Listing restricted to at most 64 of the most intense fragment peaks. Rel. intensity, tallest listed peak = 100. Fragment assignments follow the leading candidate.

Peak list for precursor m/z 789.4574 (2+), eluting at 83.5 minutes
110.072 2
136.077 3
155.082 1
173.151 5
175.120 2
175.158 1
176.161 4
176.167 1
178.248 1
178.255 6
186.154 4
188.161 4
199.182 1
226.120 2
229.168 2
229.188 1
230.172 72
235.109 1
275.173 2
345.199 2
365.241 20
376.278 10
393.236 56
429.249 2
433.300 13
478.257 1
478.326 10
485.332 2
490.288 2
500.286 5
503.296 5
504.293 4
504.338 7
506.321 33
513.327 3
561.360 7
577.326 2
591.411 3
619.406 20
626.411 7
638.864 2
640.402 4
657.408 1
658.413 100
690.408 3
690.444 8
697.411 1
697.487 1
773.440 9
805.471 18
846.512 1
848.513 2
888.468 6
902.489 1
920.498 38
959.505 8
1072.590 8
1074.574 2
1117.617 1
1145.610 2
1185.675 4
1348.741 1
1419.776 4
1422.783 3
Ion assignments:
y1: 376.278
y2: 433.300
y3: 504.338
y4: 561.360
y5: 658.413
y6: 773.440
y7: 888.468
y8: 959.505
y9: 1072.590
y10: 1185.675
b1: 393.236
b2: 506.321
b3: 619.406
b4: 690.444
b5: 805.471
b6: 920.498
b8: 1074.574
b9: 1145.610
b6-H2O: 902.489
a1: 365.241
a2: 478.326
a3: 591.411
a9: 1117.617
PG internal: 155.082
PGA internal: 226.120
Imm-Y: 136.077
cleaved tag: 230.172
Proposed sequence: [TMT6plex]-YILADDPGAGK[TMT6plex], 0.99
Mods: a TMT 6/10/11-plex tag on the N-terminus and a TMT 6/10/11-plex tag on K11
Calculated monoisotopic mass: 1576.8867 Da
Mass error: +8.6 ppm
Cleavages seen: 10 of 10
Species: Desulfitobacterium hafniense
Precursor neutral mass: 1576.900 Da
Residues the ladder does not order: none

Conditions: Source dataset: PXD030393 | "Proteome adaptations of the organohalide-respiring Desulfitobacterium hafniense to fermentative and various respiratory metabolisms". Sample source (organism): Desulfitobacterium hafniense DCB-2. Recorded for this sample: strain: DCB-2; material: cells; extract: OFF-Gel peptide fraction; fraction: 01. The digest was prepared with trypsin. MS2 spectra: HCD, acquired on Orbitrap Fusion Lumos.